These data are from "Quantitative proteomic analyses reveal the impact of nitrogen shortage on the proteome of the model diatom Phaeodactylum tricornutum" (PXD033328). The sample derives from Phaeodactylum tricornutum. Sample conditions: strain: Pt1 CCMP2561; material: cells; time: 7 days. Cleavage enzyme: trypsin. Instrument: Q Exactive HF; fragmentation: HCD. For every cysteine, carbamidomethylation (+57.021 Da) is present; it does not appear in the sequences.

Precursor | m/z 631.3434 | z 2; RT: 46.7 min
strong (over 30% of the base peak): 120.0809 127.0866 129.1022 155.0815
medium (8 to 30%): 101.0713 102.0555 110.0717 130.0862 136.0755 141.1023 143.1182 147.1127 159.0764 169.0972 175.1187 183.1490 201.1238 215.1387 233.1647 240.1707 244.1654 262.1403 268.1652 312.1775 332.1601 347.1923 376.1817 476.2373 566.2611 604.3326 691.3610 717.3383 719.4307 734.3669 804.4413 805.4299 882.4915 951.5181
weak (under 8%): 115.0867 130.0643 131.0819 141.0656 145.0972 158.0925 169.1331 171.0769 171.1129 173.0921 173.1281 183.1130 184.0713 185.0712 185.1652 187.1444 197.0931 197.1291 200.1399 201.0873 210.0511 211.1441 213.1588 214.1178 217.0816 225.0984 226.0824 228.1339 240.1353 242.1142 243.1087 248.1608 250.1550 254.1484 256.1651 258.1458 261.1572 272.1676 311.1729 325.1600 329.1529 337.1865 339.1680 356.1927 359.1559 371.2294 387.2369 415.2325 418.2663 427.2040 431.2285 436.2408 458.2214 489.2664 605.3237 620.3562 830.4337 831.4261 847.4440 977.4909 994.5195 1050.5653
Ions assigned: y(1) +K at 147.11; y(3) +AE at 347.19; y(4) +E at 476.24; y(6) +SK(+43.01) at 734.37; y(7) +L at 847.44; y(8) +F at 994.52; b(2) +GP at 155.08; b(3) +I at 268.17; b(4) +F at 415.23; y(1)-H2O at 129.10; y(1)-NH3 at 130.09; y(2)-H2O at 258.15; y(4)-H2O at 458.22; y(6)-NH3 at 717.34; y(8)-NH3 at 977.49; b(3)-H2O at 250.16; a(2) at 127.09; a(3) at 240.17; a(4) at 387.24; imm(E) at 102.06; imm(F) at 120.08
Proposed peptide: GPIFLSK(+43.01)EAEK
Probability correct: 0.70
Precursor neutral mass: 1260.672 Da